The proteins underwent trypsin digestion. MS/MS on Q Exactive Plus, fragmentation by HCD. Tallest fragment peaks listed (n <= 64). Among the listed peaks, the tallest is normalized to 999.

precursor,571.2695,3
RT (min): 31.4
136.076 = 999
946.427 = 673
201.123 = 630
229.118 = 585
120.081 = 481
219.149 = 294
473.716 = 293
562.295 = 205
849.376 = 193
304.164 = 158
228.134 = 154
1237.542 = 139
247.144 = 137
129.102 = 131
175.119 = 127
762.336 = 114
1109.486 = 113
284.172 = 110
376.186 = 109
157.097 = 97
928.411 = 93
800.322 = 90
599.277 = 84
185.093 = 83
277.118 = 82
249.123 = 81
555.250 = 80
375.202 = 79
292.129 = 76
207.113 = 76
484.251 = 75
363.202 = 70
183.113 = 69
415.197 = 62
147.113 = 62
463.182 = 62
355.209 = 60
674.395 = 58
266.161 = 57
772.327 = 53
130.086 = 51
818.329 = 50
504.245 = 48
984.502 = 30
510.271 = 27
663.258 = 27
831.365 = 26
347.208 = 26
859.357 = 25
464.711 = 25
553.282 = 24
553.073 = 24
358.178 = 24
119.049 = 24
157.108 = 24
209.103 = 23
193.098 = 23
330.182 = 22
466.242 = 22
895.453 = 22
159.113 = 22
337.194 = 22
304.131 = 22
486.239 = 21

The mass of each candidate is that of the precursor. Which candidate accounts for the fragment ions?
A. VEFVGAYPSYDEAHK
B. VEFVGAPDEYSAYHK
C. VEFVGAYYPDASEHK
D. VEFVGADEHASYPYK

Option A: VEFVGAYPSYDEAHK. The number of matched b and y ions is 14 for A, 7 for B, 10 for C and 6 for D.

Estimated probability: 0.99
Assigned peaks:
y1: 147.11
y2: 284.17
y3: 355.21
y4: 484.25
y5: 599.28
y6: 762.34
y7: 849.38
y8: 946.43
y8++: 473.72
y9: 1109.49
y9++: 555.25
y11: 1237.54
b2: 229.12
b3: 376.19
y1-H2O: 129.10
y1-NH3: 130.09
y2-H2O: 266.16
y4-H2O: 466.24
y7-H2O: 831.37
y8-H2O: 928.41
y8-H2O++: 464.71
b3-H2O: 358.18
a2: 201.12
int. VG: 157.10
int. PS: 185.09
int. AH: 209.10
int. FV-CO: 219.15
int. VGA: 228.13
int. FV: 247.14
int. EF-CO: 249.12
int. EF: 277.12
int. GAY: 292.13
int. FVG: 304.16
int. FVGA: 375.20
int. PSYD: 463.18
int. PSYDEA: 663.26
Imm-F: 120.08
Imm-Y: 136.08